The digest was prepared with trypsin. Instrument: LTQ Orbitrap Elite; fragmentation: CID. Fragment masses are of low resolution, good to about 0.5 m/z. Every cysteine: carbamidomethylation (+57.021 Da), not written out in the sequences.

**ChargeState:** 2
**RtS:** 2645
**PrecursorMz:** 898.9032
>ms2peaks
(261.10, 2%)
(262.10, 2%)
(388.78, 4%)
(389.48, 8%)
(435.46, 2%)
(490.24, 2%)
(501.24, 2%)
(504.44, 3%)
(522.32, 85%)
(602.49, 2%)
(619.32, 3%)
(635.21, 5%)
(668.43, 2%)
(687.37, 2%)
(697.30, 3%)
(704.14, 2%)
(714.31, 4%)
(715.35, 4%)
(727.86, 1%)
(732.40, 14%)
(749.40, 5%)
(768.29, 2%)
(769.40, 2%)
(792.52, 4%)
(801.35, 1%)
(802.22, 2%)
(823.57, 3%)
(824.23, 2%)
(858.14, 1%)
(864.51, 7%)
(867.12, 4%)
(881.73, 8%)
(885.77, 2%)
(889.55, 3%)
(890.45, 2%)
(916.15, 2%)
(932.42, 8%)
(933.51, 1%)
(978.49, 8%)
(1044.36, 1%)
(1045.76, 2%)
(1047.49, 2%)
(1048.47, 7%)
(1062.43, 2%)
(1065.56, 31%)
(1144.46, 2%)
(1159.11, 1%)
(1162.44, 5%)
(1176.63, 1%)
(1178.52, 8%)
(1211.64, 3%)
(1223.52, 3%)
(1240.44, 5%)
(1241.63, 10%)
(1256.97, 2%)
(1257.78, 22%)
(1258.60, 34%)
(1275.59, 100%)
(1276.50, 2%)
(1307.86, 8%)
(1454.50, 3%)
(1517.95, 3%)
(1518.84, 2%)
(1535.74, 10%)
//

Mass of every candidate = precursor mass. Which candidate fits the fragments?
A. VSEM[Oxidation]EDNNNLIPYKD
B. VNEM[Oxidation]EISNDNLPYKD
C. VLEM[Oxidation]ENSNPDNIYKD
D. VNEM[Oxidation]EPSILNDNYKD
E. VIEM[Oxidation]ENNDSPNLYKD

Answer B: VNEM[Oxidation]EISNDNLPYKD.

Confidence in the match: 99%
Peak identities:
1275.59 → b11
522.32 → y4
1258.60 → b11-17
1065.56 → y9
1257.78 → b11-18
732.40 → b6
1535.74 → b13
978.49 → y8
1178.52 → y10
864.51 → y7
749.40 → y6
1162.44 → b10
792.52 → y13^2+
715.35 → b6-17
714.31 → b6-18
619.32 → b5
262.10 → y2
490.24 → b4
1047.49 → y9-18
1144.46 → b10-18
1276.50 → b11 isotope
801.35 → b7-18